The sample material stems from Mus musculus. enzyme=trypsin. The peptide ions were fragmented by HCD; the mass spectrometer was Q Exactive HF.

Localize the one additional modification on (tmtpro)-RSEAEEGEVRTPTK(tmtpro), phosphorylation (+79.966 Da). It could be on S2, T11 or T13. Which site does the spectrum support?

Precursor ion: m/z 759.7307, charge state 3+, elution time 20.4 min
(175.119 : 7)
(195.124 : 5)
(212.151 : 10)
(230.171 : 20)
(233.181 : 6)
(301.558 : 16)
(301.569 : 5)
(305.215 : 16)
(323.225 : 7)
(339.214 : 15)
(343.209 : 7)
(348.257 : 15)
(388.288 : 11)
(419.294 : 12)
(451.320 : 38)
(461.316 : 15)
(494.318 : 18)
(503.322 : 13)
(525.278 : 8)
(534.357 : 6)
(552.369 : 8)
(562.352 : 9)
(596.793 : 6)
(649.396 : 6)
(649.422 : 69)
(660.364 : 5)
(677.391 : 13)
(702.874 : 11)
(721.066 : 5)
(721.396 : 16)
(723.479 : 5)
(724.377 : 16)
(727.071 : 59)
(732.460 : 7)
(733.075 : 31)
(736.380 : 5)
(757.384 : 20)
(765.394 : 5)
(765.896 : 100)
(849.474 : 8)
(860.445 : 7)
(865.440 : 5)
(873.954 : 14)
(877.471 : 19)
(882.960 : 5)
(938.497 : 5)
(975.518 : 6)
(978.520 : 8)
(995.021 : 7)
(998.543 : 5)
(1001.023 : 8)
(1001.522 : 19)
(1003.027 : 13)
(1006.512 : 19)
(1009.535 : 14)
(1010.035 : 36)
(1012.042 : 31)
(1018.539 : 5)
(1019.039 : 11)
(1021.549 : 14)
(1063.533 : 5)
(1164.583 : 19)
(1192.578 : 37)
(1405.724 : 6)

Take y2 at 552.369 and y3 at 649.422: this evidence fits T11 and not T13. Judged by b5 at 877.471, b6 at 1006.512 and b8 at 1192.578, the fit is to T11 and not to S2. The modified residue is T11: (tmtpro)-RSEAEEGEVRT(ph)PTK(tmtpro).

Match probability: 0.99
Peak assignments: 451.320 [y1] | 552.369 [y2] | 649.422 [y3] | 461.316 [b1] | 677.391 [b3] | 877.471 [b5] | 1006.512 [b6] | 1063.533 [b7] | 1192.578 [b8] | 596.793 [b8(2+)] | 724.377 [b10(2+)] | 534.357 [y2-H2O] | 732.460 [y4-H3PO4] | 494.318 [y6-H3PO4(2+)] | 660.364 [b3-NH3] | 860.445 [b5-NH3] | 765.896 [b11-H3PO4(2+)] | 649.396 [a3] | 849.474 [a5] | 978.520 [a6] | 1164.583 [a8] | 727.071 [precursor-H3PO4(3+)] | 305.215 [cleaved tag]